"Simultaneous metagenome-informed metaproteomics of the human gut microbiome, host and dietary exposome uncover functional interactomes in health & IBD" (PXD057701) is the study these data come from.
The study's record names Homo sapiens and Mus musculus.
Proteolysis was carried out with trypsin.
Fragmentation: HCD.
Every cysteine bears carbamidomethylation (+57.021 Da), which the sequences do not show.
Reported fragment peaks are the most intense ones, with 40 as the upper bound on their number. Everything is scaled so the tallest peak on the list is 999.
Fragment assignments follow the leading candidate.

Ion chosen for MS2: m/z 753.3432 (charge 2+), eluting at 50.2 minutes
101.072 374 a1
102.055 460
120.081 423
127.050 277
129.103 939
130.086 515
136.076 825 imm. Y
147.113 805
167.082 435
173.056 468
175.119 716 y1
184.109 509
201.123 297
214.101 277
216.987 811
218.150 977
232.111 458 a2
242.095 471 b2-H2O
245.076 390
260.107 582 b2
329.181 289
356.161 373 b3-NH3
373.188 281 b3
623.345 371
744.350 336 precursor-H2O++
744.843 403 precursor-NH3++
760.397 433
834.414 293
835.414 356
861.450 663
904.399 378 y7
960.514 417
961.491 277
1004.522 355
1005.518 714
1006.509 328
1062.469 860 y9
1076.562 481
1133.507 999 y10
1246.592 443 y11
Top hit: QMIAGTYQSMYGR, 60% / another sequence or form, 40%
Measured neutral mass: 1504.672 Da